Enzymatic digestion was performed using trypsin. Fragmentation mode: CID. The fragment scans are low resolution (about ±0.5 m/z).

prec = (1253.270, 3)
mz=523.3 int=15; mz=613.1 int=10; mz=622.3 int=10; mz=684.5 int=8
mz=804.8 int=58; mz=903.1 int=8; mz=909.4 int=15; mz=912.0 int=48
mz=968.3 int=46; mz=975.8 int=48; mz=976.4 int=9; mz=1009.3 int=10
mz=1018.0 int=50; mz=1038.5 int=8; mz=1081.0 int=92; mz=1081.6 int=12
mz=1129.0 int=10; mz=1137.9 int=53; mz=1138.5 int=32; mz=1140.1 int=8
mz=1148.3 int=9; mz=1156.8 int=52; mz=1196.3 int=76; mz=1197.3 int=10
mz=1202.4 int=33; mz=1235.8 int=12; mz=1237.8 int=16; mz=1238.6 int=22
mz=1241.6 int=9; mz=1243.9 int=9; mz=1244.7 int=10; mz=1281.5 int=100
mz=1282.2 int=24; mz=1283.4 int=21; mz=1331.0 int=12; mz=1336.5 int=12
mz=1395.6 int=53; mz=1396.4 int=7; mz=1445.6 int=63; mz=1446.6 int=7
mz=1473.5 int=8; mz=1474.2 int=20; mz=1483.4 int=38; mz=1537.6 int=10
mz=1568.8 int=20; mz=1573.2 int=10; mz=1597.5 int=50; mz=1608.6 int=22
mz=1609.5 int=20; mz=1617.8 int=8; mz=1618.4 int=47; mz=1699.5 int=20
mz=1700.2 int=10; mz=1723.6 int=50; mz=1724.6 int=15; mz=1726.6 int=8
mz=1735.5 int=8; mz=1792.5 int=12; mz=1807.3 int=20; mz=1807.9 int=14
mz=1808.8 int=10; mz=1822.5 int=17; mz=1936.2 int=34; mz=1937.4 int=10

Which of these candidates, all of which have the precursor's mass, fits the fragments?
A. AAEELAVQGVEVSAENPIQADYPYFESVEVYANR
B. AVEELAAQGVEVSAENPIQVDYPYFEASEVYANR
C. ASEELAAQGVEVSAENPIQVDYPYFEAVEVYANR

It is B, AVEELAAQGVEVSAENPIQVDYPYFEASEVYANR. Matched ions (b and y): 24 for A, 30 for B and 6 for C.

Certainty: 99%
Annotation:
m/z 523.3: y4
m/z 622.3: y5
m/z 909.4: y8
m/z 1038.5: y9
m/z 1445.6: y12
m/z 804.8: y13^2
m/z 1723.6: y14
m/z 1822.5: y15
m/z 912.0: y15^2
m/z 975.8: y16^2
m/z 1081.0: y18^2
m/z 1137.9: y19^2
m/z 1202.4: y20^2
m/z 1237.8: y21^2
m/z 1281.5: y22^2
m/z 1331.0: y23^2
m/z 1395.6: y24^2
m/z 1474.2: y26^2
m/z 1537.6: y27^2
m/z 1573.2: y28^2
m/z 613.1: b6
m/z 1196.3: b12
m/z 1483.4: b15
m/z 1597.5: b16
m/z 1807.9: b18
m/z 1018.0: b20^2
m/z 1156.8: b22^2
m/z 1568.8: b29^2
m/z 1618.4: b30^2
m/z 1699.5: b31^2
m/z 1735.5: b32^2
m/z 1792.5: b33^2
m/z 1129.0: y19-H2O^2
m/z 1336.5: b14-H2O
m/z 968.3: b10 or b19^2
m/z 1608.6: y13 or y29^2
m/z 1197.3: b12 M+1
m/z 1446.6: y12 M+1
m/z 1724.6: y14 M+1
m/z 1808.8: b18 M+1